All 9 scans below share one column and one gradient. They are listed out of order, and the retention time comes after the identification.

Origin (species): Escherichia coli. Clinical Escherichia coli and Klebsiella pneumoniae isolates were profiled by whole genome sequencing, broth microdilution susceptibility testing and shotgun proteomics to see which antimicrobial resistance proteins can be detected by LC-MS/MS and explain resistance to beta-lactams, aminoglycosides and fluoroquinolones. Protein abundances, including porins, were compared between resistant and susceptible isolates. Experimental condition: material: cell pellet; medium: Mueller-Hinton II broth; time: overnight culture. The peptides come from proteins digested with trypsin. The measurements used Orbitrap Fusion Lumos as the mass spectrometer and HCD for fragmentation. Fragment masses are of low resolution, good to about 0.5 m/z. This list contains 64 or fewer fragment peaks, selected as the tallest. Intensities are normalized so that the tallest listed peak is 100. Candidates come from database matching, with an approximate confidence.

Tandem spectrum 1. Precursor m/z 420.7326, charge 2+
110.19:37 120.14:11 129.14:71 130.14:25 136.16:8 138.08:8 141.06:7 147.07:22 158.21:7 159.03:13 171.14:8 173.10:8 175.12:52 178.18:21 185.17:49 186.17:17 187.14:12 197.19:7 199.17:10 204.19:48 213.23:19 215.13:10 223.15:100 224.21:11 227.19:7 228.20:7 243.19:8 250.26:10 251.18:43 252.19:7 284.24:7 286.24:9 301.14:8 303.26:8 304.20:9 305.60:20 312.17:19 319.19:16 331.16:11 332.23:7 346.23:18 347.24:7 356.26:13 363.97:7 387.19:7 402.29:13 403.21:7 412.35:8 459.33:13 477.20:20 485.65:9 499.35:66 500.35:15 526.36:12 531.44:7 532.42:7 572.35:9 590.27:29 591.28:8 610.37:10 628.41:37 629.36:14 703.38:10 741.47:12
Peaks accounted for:
y1 +K	147.07
y2 +G	204.19
y3 +D	319.19
y5 +GT	477.20
y6 +L	590.27
y7 +I	703.38
b2 +HI	251.18
y1-H2O	129.14
y3-H2O	301.14
y6-H2O	572.35
b3-H2O	346.23
a2	223.15
y6 iso1	591.28
ID: HILGTDGK (confident, 99%)
RT: 4.8 min

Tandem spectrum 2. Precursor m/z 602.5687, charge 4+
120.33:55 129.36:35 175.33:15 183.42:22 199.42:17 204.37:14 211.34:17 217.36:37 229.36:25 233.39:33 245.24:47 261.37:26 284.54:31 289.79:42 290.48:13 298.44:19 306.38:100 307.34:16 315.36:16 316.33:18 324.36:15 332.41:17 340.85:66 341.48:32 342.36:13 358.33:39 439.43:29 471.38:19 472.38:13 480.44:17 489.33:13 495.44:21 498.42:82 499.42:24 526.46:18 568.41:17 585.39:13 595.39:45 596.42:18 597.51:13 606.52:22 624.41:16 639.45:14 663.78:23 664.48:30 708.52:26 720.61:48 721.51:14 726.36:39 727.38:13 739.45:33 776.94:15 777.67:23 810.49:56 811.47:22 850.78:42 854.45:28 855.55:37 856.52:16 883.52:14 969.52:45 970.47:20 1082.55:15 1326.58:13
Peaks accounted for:
y1 +R	175.33
y2 +M	306.38
y3++ +D	211.34
y6 +MSS	726.36
y7 +K	854.45
y8 +D	969.52
y9 +I	1082.55
y10++ +E	606.52
y11 +D	1326.58
y12++ +L	720.61
y13++ +L	776.94
y14++ +F	850.78
b5	498.42
b7 +PL	708.52
b8 +F	855.55
b14++	777.67
b6++ or y5++	298.44
b6 or y5	595.39
y11++ or b12++	663.78
immonium F	120.33
b5 iso1	499.42
y6 iso1	727.38
b8 iso1	856.52
y8 iso1	970.47
ID: VGVKNPLFLLDEIDKMSSDMR (probable, 90%)
RT: 66.8 min

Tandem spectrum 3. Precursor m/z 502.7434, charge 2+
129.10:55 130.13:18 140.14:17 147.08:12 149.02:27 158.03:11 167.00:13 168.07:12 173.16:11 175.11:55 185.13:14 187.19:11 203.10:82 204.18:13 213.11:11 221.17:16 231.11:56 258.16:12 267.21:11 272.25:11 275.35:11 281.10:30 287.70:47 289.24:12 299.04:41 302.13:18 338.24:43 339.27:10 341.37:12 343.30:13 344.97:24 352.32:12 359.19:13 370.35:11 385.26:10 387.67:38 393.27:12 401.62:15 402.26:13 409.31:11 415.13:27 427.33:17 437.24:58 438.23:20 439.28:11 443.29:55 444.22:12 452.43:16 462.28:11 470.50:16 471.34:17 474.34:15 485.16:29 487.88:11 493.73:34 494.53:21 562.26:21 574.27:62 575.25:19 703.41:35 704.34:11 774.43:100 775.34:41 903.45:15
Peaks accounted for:
y1 +R	175.11
y2 +Y	338.24
y3 +V	437.24
y4 +H	574.27
y4++	287.70
y5 +E	703.41
y5++	352.32
y6 +A	774.43
y6++	387.67
y7 +E	903.45
y7++	452.43
b2 +TE	231.11
b3 +A	302.13
b2-H2O	213.11
a2	203.10
precursor-H2O++	493.73
y3 iso1	438.23
y4 iso1	575.25
y5 iso1	704.34
y6 iso1	775.34
ID: TEAEHVYR (confident, 99%)
RT: 3.8 min

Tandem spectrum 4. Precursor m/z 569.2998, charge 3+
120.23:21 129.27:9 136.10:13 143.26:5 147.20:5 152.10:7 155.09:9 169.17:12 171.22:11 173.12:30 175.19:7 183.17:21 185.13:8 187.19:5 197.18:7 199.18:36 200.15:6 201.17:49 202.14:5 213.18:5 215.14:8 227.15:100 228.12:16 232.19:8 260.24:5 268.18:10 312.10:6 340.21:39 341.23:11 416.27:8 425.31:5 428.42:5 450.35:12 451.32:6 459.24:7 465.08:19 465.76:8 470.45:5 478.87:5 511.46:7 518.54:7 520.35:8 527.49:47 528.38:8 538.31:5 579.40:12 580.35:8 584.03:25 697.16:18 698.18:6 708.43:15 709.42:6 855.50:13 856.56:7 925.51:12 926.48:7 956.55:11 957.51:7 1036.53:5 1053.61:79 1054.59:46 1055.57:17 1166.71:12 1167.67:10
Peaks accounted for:
y1 +K	147.20
y2++ +R	152.10
y3 +F	450.35
y4 +E	579.40
y5 +E	708.43
y6 +F	855.50
y6++	428.42
y7 +T	956.55
y7++	478.87
y8 +P	1053.61
y8++	527.49
y9 +L	1166.71
y9++	584.03
y11++ +PE	697.16
y11+++	465.08
b2 +EA	201.17
y8-NH3	1036.53
b2-H2O	183.17
a2	173.12
immonium F	120.23
y5 iso1	709.42
y6 iso1	856.56
y7 iso1	957.51
y8 iso1	1054.59
y9 iso1	1167.67
ID: EAIPELPTFEEFRK (confident, 99%)
RT: 47.3 min

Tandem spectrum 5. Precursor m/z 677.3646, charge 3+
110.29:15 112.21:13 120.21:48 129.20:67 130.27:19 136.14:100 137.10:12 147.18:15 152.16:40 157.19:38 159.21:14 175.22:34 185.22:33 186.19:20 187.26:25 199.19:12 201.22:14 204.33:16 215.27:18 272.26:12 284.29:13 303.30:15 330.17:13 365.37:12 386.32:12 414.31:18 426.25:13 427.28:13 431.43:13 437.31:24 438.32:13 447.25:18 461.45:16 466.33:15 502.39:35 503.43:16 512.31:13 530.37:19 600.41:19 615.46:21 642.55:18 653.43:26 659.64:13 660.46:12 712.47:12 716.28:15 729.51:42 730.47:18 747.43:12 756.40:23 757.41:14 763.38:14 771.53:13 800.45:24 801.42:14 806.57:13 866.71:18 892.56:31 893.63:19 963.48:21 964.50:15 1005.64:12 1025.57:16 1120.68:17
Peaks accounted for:
y1 +R	175.22
y2 +K	303.30
y2++	152.16
y3 +Q	431.43
y4 +A	502.39
y5 +L	615.46
y6 +N	729.51
y7 +Y	892.56
y8 +L	1005.64
y9 +D	1120.68
y11++ +FY	716.28
b4	386.32
b6 +DV	600.41
b7 +F	747.43
b9 +YD	1025.57
b14++	800.45
y1-H2O	157.19
y3-NH3	414.31
y6-NH3	712.47
y6++ or b7-H2O++	365.37
y10++ or b11-H2O++	642.55
immonium F	120.21
immonium Y	136.14
y7 iso1	893.63
ID: SGKLDVFYDLYNLAQKR (confident, 99%)
RT: 54.9 min

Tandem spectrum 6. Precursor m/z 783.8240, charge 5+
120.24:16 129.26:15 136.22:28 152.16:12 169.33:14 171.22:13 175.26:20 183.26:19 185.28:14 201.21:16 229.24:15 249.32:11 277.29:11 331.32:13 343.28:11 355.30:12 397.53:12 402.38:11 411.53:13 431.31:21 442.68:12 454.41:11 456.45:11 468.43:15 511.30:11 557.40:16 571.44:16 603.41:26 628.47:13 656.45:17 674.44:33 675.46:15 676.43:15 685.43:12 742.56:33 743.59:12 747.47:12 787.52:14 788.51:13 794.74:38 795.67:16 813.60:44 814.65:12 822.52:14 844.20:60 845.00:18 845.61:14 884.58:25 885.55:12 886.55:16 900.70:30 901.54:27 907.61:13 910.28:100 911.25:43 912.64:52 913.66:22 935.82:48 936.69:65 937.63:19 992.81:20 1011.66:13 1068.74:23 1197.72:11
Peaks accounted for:
y1 +R	175.26
y2++ +Q	152.16
y3 +Q	431.31
y5 +GD	603.41
y6 +A	674.44
y7 +L	787.52
y8 +P	884.58
y17++	910.28
b2 +YI	277.29
b5 +MMH	676.43
b6 +A	747.47
b13++	794.74
b14++ +V	844.20
b15++ +I	900.70
b17++ +AL	992.81
y6-H2O	656.45
a2	249.32
a4	511.30
b25+++ or b16++	935.82
immonium Y	136.22
y6 iso1	675.46
y8 iso1	885.55
ID: YIMMHAPTERLDEVIALLPGAERPTILPLAGDQQR (probable, 85%)
RT: 69.1 min

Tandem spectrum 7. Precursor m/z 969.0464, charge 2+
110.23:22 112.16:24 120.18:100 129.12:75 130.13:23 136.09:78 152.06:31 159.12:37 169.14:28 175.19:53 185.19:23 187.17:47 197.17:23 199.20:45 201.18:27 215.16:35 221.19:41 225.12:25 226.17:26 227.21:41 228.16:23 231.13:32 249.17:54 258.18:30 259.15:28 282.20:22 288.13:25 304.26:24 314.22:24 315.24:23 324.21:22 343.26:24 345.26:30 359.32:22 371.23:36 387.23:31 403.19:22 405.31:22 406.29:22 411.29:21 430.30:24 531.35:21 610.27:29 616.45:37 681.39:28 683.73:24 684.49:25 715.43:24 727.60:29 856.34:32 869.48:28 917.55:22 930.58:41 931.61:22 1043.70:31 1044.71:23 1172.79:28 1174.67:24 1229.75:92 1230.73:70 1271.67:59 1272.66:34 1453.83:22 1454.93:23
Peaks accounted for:
y1 +R	175.19
y2 +L	288.13
y5 +LNT	616.45
y6 +V	715.43
y8 +SQ	930.58
y9 +I	1043.70
y10 +E	1172.79
y11 +G	1229.75
y13 +SH	1453.83
y13++	727.60
y16++ +SGI	856.34
b2 +II	227.21
b3 +S	314.22
b4 +G	371.23
a2	199.20
a4	343.26
immonium H	110.23
y8 iso1	931.61
y9 iso1	1044.71
y11 iso1	1230.73
y13 iso1	1454.93
ID: IISGISHGEISQVLNTLR (confident, 99%)
RT: 50.7 min

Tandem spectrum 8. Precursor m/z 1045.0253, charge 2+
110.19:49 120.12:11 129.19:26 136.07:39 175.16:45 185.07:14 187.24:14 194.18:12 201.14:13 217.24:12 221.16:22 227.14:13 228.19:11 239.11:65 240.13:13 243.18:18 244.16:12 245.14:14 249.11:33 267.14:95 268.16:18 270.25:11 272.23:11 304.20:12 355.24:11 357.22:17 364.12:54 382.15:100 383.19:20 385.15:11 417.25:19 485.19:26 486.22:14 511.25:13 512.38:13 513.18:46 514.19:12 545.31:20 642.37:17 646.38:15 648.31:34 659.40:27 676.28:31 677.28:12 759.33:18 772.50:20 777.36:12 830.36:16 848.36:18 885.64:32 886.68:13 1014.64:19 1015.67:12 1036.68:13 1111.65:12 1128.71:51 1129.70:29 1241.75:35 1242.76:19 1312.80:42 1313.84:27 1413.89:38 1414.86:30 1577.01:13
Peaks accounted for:
y1 +R	175.16
y2 +E	304.20
y3 +L	417.25
y4 +K	545.31
y5 +N	659.40
y6 +I	772.50
y7 +L	885.64
y8 +E	1014.64
y9 +N	1128.71
y10 +I	1241.75
y11 +A	1312.80
y12 +T	1413.89
y13 +Y	1577.01
b2 +HE	267.14
b3 +D	382.15
b4 +M	513.18
b5 +Y	676.28
b6 +T	777.36
b7 +A	848.36
y5-NH3	642.37
y9-NH3	1111.65
b2-H2O	249.11
b3-H2O	364.12
b6-H2O	759.33
b7-H2O	830.36
a2	239.11
a4	485.19
a5	648.31
immonium Y	136.07
b3 iso1	383.19
b4 iso1	514.19
b5 iso1	677.28
y7 iso1	886.68
y8 iso1	1015.67
y9 iso1	1129.70
y10 iso1	1242.76
y11 iso1	1313.84
y12 iso1	1414.86
ID: HEDMYTAINELINKLER (confident, 99%)
RT: 68.6 min

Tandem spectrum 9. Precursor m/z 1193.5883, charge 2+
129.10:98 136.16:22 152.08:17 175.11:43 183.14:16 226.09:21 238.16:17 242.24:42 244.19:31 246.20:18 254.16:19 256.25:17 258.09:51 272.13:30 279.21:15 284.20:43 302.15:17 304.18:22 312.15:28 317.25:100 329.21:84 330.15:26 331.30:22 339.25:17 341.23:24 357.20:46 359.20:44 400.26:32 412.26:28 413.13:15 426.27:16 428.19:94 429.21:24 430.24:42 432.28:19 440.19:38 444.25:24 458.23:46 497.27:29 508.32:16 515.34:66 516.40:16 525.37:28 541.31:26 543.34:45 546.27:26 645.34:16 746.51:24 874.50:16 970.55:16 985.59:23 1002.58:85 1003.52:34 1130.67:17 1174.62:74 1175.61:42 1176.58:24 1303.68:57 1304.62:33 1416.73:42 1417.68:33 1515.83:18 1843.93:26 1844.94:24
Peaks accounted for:
y1 +R	175.11
y2 +A	246.20
y3 +A	317.25
y4 +D	432.28
y5 +N	546.27
y6 +V	645.34
y7 +T	746.51
y8 +Q	874.50
y9 +Q	1002.58
y11 +GD	1174.62
y12 +E	1303.68
y13 +I	1416.73
y14 +V	1515.83
y17 +PC(+57.02)A	1843.93
b2 +LK	242.24
b3 +D	357.20
b4 +S	444.25
b5 +V	543.34
b9	970.55
y9-NH3	985.59
b3-H2O	339.25
b4-H2O	426.27
b5-H2O	525.37
a3	329.21
a5	515.34
y9 iso1	1003.52
y11 iso1	1175.61
y12 iso1	1304.62
y13 iso1	1417.68
y17 iso1	1844.94
ID: LKDSVPC(+57.02)AVIEGDQQTVNDAAR (confident, 99%)
RT: 29.6 min